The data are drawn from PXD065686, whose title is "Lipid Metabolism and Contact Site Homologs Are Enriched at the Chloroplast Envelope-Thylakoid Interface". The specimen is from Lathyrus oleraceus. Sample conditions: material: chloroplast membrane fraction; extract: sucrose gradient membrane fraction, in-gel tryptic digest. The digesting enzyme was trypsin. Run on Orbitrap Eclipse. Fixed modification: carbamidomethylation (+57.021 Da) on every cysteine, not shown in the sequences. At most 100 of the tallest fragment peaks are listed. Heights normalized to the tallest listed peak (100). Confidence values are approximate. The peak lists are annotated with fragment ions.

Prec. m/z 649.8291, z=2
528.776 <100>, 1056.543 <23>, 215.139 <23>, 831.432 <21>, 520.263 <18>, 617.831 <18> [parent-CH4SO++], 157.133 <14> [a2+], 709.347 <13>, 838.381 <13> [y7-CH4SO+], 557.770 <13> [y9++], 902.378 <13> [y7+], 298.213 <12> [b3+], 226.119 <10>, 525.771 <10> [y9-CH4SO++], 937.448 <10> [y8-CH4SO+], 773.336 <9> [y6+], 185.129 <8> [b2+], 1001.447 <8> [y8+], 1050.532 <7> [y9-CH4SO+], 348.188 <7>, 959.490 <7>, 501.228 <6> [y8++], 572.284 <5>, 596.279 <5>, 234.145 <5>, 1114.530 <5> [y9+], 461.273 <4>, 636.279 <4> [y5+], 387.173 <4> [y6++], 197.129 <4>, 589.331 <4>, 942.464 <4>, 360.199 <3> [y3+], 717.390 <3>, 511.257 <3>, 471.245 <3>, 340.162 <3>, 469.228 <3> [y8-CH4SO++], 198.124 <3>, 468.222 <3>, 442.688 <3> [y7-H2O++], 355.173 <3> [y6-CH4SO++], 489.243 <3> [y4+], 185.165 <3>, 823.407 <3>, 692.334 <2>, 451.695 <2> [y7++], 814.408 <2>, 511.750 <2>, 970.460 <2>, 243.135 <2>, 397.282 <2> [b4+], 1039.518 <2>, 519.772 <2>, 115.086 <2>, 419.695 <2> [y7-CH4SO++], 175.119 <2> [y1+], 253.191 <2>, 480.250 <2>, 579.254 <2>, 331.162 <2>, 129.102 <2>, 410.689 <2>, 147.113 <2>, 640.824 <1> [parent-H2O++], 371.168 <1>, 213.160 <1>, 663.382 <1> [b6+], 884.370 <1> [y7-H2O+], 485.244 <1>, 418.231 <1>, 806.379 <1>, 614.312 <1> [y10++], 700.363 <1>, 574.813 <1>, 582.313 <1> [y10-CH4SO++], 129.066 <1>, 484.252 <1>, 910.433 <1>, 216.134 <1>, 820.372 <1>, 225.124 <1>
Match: AILVEHM[Oxidation]EGQR, confident, 99%
Elemental formula: C54H91N17O18S
Calculated monoisotopic mass: 1297.6449 Da
Error: -0.9 ppm
Explained intensity: 36%
Cleavages seen: 9 of 10
Order taken from the database: G9-Q10